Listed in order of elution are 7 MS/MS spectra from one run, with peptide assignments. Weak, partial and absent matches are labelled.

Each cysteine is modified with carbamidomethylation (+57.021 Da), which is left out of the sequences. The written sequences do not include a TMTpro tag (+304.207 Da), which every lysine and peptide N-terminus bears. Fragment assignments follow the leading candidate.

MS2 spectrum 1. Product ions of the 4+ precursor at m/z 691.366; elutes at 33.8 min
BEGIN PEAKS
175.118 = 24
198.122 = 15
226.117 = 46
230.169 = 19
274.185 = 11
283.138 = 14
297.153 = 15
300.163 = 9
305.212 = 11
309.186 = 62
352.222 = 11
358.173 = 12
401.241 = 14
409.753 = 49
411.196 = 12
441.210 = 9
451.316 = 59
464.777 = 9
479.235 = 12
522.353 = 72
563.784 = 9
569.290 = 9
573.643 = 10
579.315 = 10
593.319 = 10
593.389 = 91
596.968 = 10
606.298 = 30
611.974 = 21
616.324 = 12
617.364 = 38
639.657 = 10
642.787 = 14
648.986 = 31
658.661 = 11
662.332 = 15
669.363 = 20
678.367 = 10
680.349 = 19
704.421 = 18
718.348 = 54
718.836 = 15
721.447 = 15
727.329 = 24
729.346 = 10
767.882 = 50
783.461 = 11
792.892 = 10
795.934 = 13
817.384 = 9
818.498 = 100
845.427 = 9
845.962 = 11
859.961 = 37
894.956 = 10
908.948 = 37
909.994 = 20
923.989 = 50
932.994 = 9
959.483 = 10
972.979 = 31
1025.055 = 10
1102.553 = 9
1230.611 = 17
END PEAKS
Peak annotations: int. QP-CO 198.12; int. QP 226.12; int. PGQ 283.14; int. PQA 297.15; cleaved tag 305.21; b3-H3PO4(2+) 309.19; b3(2+) 358.17; y5-NH3(2+) 401.24; y5(2+) 409.75; int. PGQQ 411.20; b5-H2O(2+) 441.21; y1 451.32; b10(3+) 479.24; y2 522.35; b7(2+) 563.78; y3 593.39; b14(3+) 606.30; b3-H3PO4 617.36; b15(3+) 648.99; b10-H3PO4(2+) 669.36; y4-NH3 704.42; b10(2+) 718.35; y4 721.45; b11(2+) 767.88; b13-H3PO4(2+) 795.93; y5 818.50; b14-H3PO4(2+) 859.96; b14(2+) 908.95; b15-H3PO4(2+) 923.99; b15(2+) 972.98
Likeliest peptide: RSS[Phospho]PSARPPDVPGQQPQAAK
Match probability: 85%
Other candidates: RS[Phospho]SPSARPPDVPGQQPQAAK - 10%
Chemical formula: C103[13C]14H195N32[15N]4O38P | Backbone bonds with an ion: 10 of 19 | From protein: E3 ubiquitin-protein ligase ZFP91 (ZFP91, Q96JP5) | Protein positions: 81-100 | Measured neutral mass: 2761.435 Da | Order not shown by the fragments: R1-S3, P4-R7, P8-D10, P12-Q14

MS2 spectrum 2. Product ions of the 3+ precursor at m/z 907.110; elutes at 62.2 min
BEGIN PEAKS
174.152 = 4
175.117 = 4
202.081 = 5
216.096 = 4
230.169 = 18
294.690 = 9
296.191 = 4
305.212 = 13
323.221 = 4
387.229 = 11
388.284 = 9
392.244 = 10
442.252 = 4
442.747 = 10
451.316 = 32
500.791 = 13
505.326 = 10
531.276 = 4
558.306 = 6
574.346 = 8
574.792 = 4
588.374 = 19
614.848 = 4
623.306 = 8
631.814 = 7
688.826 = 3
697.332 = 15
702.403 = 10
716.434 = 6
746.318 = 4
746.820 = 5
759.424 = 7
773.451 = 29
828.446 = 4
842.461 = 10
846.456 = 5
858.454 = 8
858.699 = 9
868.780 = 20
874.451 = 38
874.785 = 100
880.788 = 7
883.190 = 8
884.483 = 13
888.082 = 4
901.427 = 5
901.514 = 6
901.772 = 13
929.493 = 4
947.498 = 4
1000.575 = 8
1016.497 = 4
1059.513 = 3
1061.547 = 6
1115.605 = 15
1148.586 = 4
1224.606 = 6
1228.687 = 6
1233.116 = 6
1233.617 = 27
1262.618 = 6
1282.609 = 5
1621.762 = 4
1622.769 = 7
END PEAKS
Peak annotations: int. NS 202.08; int. TN 216.10; y2(2+) 294.69; cleaved tag 305.21; y5(2+) 387.23; b1 392.24; y6-NH3(2+) 442.75; y1 451.32; y7(2+) 500.79; b2 505.33; y8(2+) 558.31; b3-H3PO4 574.35; y2 588.37; y9(2+) 614.85; b4-H3PO4 702.40; y4 716.43; b5-H3PO4 759.42; y5 773.45; b6-H3PO4 846.46; prec-H3PO4(3+) 874.45; prec-H3PO4(3+)+i 874.79; y6-NH3 884.48; prec-NH3(3+) 901.43; y6 901.51; b7-H3PO4 947.50; y7 1000.58; b8-H3PO4 1061.55; y8 1115.61; b9-H3PO4 1148.59; y9 1228.69; b10-H3PO4 1262.62; b13-H3PO4 1621.76; b13-H3PO4+i 1622.77
Likeliest peptide: SLS[Phospho]QGSTNSNMLDVQGGAHK
Match probability: 95%
Chemical formula: C97[13C]14H186N29[15N]4O41PS | Backbone bonds with an ion: 10 of 19 | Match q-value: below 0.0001 | Measured neutral mass: 2718.308 Da | Order not shown by the fragments: S3-M11, G17-A18

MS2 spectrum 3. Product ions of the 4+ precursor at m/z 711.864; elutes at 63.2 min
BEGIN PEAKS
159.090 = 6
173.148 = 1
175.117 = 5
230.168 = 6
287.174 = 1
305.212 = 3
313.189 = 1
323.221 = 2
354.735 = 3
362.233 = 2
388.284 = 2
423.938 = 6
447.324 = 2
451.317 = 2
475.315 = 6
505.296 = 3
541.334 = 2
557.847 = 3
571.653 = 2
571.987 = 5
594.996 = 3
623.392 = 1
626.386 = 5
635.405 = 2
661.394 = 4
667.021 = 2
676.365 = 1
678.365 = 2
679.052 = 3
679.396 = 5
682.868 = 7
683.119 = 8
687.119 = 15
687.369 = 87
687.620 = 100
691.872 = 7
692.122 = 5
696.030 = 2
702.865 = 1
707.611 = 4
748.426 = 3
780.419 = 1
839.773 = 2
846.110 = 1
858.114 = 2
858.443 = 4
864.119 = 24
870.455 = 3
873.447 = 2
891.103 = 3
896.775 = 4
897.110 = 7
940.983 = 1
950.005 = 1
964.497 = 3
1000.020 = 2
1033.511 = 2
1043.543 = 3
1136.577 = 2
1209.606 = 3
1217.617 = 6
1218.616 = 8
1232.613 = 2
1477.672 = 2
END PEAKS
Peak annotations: imm W 159.09; y1 175.12; cleaved tag 305.21; y3(2+) 354.74; b1 362.23; y5(3+) 423.94; a2 447.32; b2 475.32; y7(3+) 505.30; y9(3+) 571.99; y5(2+) 635.41; b3 661.39; prec-H3PO4(4+) 687.37; prec-H3PO4(4+)+i 687.62; prec-NH3(4+) 707.61; b4 748.43; y10(2+) 940.98; b6 964.50; y12-H3PO4(2+) 1000.02; b7-H3PO4 1033.51; y13-H3PO4(2+) 1043.54; y14-H3PO4(2+) 1136.58; b11-H3PO4 1477.67
Likeliest peptide: GLWSTDS[Phospho]AEEDKETKR
Match probability: 95%
Chemical formula: C101[13C]21H198N25[15N]6O43P | Backbone bonds with an ion: 10 of 15 | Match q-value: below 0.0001 | From protein: M-phase phosphoprotein 8 (MPHOSPH8, Q99549) | Protein positions: 397-412 | Measured neutral mass: 2843.427 Da | Order not shown by the fragments: T5-D6, A8-E9, E10-D11, K12-E13, T14-K15

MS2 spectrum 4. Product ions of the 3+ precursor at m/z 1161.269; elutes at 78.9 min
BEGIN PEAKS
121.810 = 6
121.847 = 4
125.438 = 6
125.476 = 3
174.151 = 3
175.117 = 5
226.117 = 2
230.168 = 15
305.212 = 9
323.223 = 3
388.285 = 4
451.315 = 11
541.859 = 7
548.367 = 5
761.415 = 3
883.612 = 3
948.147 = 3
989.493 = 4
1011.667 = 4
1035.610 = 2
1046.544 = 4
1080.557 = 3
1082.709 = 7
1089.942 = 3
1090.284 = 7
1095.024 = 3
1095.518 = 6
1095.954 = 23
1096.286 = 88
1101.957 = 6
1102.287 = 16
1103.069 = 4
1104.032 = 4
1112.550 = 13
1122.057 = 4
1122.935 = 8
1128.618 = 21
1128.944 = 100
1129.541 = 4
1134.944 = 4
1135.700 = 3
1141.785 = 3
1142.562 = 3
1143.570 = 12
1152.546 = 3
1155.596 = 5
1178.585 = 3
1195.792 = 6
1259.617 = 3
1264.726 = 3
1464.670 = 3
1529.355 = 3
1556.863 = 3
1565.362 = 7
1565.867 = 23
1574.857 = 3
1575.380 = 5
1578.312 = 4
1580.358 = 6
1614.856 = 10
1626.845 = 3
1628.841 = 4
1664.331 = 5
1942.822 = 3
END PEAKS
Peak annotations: cleaved tag 305.21; y1 451.32; y4(2+) 541.86; b8-H3PO4(2+) 761.42; y2 883.61; y3 1011.67; y4 1082.71; b13-H3PO4(2+) 1095.02; b13-H3PO4(2+)+i 1095.52; prec-H3PO4(3+) 1128.62; prec-NH3(3+) 1155.60; y5 1195.79; b6-H3PO4 1264.73
Likeliest peptide: SLKES[Phospho]EQES[Phospho]EEEILAQKK
Match probability: 50%
Other candidates: S[Phospho]LKESEQES[Phospho]EEEILAQKK - 40%
From protein: HIRA-interacting protein 3 (HIRIP3, Q9BW71) | Protein positions: 219-236 | Measured neutral mass: 3480.785 Da

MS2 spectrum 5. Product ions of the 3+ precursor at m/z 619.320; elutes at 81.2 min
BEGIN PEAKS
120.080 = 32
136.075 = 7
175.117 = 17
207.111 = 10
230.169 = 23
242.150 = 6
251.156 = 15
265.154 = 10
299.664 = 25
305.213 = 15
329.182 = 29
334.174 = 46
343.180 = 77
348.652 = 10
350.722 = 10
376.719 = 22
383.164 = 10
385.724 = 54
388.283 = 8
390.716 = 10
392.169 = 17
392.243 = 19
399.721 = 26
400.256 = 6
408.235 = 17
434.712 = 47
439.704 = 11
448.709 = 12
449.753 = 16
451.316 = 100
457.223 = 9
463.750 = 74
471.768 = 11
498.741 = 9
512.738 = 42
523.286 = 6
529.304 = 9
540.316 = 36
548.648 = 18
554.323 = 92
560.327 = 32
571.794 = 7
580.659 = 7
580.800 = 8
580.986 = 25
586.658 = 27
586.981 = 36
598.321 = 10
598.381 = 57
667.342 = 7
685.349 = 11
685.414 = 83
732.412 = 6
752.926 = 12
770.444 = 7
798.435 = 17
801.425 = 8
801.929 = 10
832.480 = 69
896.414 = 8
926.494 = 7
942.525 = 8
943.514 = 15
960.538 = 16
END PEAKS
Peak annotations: imm F 120.08; int. IQ 242.15; b2(2+) 265.15; b3-H3PO4(2+) 299.66; cleaved tag 305.21; b4-H3PO4(2+) 343.18; b3(2+) 348.65; b4-H2O(2+) 383.16; b4(2+) 392.17; b1 392.24; b5-H3PO4(2+) 399.72; y4-NH3(2+) 408.24; b5-H2O(2+) 439.70; b5(2+) 448.71; y1 451.32; b6-H3PO4(2+) 463.75; y5-H2O(2+) 471.77; b6(2+) 512.74; b2 529.30; b8-H3PO4(2+) 580.80; prec-H3PO4(3+) 586.66; b3-H3PO4 598.32; y2 598.38; b4-H3PO4 685.35; y3 685.41; b5-H3PO4 798.44; y4 832.48; b5 896.41; b6-H3PO4 926.49; y5-H2O 942.53; y5-NH3 943.51; y5 960.54
Likeliest peptide: SHS[Phospho]SIQFSFK
Match probability: 99%
Chemical formula: C69[13C]14H129N16[15N]4O25P | Backbone bonds with an ion: 9 of 9 | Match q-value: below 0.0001 | Measured neutral mass: 1854.938 Da | Order not shown by the fragments: none

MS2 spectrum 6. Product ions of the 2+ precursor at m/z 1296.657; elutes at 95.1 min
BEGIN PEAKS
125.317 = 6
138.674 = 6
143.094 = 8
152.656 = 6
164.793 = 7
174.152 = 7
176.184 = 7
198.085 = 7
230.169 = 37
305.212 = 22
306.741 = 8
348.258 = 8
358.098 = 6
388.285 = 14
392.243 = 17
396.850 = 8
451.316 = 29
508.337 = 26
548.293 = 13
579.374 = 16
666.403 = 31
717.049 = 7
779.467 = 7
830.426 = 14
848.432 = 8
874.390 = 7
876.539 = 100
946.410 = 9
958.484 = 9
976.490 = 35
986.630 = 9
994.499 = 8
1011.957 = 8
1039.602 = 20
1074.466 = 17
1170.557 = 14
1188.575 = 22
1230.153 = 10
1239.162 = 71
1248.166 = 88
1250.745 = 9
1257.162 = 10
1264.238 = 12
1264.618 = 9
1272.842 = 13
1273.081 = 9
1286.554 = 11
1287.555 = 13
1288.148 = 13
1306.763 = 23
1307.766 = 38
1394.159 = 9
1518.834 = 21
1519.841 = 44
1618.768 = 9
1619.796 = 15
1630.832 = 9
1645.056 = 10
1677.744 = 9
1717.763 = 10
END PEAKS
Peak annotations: cleaved tag 305.21; b1 392.24; y1 451.32; y2 508.34; b3-H3PO4 548.29; y3 579.37; y4 666.40; b7-H3PO4 848.43; y6 876.54; b7 946.41; b8-H3PO4 976.49; y7 1039.60; b8 1074.47; b10-H3PO4 1188.58; b10 1286.55; b10+i 1287.56; prec-NH3(2+) 1288.15; y10 1306.76; y12 1518.83
Likeliest peptide: SSS[Phospho]GSGVQPDGPLYPLSAGK
Match probability: 35%
Other candidates: SSSGS[Phospho]GVQPDGPLYPLSAGK - 35%; SS[Phospho]SGSGVQPDGPLYPLSAGK - 25%
From protein: Ubiquitin carboxyl-terminal hydrolase 45 (USP45, Q70EL2) | Protein positions: 522-541 | Measured neutral mass: 2591.299 Da

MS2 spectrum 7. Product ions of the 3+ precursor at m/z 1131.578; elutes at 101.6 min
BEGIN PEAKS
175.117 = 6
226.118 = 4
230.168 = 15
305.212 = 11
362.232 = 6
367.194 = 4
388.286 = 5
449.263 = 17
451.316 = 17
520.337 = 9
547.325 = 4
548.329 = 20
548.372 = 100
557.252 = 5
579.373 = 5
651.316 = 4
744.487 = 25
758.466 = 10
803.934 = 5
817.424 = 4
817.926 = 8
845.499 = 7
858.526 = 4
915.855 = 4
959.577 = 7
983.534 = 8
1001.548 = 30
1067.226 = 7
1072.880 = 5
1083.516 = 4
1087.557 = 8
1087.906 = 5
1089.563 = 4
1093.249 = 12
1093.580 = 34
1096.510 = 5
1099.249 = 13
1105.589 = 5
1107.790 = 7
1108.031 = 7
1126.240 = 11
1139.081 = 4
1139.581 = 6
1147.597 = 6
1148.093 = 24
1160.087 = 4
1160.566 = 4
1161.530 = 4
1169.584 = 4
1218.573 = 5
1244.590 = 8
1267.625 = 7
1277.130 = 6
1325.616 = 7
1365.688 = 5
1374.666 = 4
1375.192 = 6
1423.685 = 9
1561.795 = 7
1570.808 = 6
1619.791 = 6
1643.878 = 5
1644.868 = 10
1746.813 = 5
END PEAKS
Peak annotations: cleaved tag 305.21; b1 362.23; int. PPAT 367.19; b2 449.26; y1 451.32; a3 520.34; b3 548.33; y2 548.37; int. PPATHF 651.32; y4 744.49; b5 758.47; b6 845.50; y5 858.53; y6 959.58; b8-H3PO4 1001.55; b18(2+) 1096.51; y18-NH3(2+) 1139.08; y18-NH3(2+)+i 1139.58; y18(2+) 1147.60; y22(2+) 1374.67; y12 1643.88
Likeliest peptide: GSVPLSSS[Phospho]PPATHFPDETEITNPVPK
Match probability: 80%
Other candidates: GSVPLSS[Phospho]SPPATHFPDETEITNPVPK - 15%
From protein: DNA topoisomerase 2-alpha (TOP2A, P11388) | Protein positions: 1386-1411 | Measured neutral mass: 3391.712 Da

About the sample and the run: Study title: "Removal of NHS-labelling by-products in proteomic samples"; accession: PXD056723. The study's record names Homo sapiens and Bos taurus. Sample details: strain: Expi293; material: cell line tryptic peptides; treatment: pooled quench conditions; extract: phosphopeptide enriched (Zr IMAC); pooled channels: Tris, hydroxylamine, methylamine quench. The peptides result from digestion with trypsin. Recorded with HCD fragmentation (instrument: Orbitrap Ascend).